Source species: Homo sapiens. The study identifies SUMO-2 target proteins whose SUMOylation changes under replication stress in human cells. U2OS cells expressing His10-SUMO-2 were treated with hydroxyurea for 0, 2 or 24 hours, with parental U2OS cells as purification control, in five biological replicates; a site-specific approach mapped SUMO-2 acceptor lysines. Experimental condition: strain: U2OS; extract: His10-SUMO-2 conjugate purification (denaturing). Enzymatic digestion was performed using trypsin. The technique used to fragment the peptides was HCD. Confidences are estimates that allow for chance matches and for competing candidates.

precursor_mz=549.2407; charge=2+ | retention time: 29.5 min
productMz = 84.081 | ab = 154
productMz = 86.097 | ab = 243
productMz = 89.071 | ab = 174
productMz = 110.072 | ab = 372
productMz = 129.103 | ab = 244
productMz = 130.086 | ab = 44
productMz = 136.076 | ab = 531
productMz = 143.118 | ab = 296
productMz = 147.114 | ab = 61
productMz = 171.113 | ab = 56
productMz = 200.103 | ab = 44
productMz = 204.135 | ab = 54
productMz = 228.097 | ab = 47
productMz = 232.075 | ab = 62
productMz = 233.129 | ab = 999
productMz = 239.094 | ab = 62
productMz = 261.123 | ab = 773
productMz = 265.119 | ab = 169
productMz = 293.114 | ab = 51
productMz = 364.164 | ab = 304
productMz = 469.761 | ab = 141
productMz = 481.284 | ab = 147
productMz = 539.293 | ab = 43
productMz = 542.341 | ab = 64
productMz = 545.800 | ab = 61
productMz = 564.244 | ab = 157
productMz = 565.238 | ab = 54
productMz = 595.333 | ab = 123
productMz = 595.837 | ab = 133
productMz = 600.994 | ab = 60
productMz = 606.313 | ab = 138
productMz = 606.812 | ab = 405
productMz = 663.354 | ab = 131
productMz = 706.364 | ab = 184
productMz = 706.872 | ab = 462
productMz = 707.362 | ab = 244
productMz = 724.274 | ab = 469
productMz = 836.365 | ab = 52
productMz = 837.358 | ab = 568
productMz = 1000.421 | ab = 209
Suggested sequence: PYIC(+57.02)EAC(+57.02)GK
ID confidence: 0.45
Other candidates: PYIC(+57.02)AEC(+57.02)GK (confidence 0.45)
Different peptides fit this precursor.
Peak identities (first sequence):
* 84.081 = imm. K-NH3
* 86.097 = imm. L/I
* 129.103 = y1-H2O
* 130.086 = y1-NH3
* 136.076 = imm. Y
* 147.114 = y1
* 204.135 = y2
* 232.075 = internal AC(+57.02)
* 233.129 = a2
* 261.123 = b2
* 364.164 = y3
* 564.244 = y5
* 724.274 = y6
* 837.358 = y7
* 1000.421 = y8